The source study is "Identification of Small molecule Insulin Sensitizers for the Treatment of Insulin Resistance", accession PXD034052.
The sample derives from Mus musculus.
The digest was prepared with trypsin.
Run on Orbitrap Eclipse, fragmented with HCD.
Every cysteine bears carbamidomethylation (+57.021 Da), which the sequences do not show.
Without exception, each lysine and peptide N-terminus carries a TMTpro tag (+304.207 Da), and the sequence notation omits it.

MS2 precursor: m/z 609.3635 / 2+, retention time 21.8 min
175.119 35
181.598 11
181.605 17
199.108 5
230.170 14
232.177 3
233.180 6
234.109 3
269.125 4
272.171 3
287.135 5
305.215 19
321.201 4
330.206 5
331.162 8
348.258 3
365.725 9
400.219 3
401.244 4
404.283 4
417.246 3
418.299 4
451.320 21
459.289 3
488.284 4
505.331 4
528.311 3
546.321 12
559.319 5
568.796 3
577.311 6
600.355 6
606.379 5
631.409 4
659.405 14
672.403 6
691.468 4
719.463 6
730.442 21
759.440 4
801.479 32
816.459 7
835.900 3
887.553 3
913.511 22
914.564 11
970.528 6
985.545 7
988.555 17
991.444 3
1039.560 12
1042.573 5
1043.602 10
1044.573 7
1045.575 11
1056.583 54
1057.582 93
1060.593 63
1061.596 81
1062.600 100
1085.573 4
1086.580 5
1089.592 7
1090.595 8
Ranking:
#1 PGSLAALER (confidence 99%)
PTMs: only the fixed ones; Molecular formula: C47[13C]7H93N13[15N]2O16; Theoretical neutral mass: 1216.7100 Da; Precursor mass error: +2.0 ppm; Matched intensity: 24%; Protein match: Smoothelin (Smtn, Q921U8); Residues: 738-746; Neutral mass: 1216.712 Da
Annotation: 175.12 [y1] | 801.48 [b6] | 730.44 [b5] | 305.22 [whole tag] | 659.41 [b4] | 546.32 [b3] | 914.56 [b7] | 1043.60 [b8] | 816.46 [y8] | 600.36 [p-H2O++] | 672.40 [y6] | 287.14 [y2-NH3] | 559.32 [y5] | 631.41 [a4] | 759.44 [y7] | 488.28 [y4] | 459.29 [b2] | 528.31 [b3-H2O] | 400.22 [y3-NH3] | 417.25 [y3]